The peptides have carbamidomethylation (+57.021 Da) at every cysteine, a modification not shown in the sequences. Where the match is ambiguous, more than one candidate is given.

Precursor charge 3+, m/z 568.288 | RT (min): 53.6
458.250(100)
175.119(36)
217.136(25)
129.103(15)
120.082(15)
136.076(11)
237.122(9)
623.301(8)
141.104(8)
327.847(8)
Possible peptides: {"MIDRDRFPVDPWR": 0.60}
Annotated peaks:
120.082: imm(F)
175.119: y1
217.136: a2
458.250: y3
623.301: b10++

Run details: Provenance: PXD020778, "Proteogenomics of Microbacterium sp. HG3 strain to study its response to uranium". Taxon: Microbacterium sp. Experimental condition: strain: HG3. Enzyme: trypsin. The data come from Q Exactive HF.